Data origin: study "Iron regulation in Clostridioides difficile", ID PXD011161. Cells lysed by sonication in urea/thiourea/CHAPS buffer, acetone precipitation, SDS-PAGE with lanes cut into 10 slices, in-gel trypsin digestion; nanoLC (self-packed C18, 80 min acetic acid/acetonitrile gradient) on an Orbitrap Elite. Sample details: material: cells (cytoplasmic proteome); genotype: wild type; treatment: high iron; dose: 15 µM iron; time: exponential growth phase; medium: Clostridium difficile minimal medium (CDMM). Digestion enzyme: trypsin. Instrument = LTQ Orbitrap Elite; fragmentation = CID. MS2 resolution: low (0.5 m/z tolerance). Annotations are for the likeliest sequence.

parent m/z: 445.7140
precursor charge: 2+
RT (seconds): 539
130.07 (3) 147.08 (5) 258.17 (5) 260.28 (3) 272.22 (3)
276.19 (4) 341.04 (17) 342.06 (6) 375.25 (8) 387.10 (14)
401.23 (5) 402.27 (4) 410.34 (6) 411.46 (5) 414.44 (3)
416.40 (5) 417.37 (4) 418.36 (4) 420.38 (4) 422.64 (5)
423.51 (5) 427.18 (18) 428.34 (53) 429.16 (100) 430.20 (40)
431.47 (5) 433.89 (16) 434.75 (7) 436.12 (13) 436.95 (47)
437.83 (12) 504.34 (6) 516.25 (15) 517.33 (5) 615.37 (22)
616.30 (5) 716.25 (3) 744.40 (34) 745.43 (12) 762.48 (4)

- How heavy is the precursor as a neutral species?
  The calculation (m/z − 1.00728) × 2 returns 889.413 Da.

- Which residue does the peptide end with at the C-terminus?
  Residue: lysine (K).

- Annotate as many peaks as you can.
  130.07 y1-NH3, 147.08 y1, 258.17 y2-H2O, 272.22 b2, 276.19 y2, 375.25 y3, 387.10 b3, 436.95 prec-H2O²⁺, 504.34 y4, 516.25 b4, 517.33 b4 13C, 615.37 b5, 616.30 b5 13C, 744.40 b6, 745.43 b6 13C

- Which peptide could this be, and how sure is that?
  RDDEVEK
Certainty: 0.99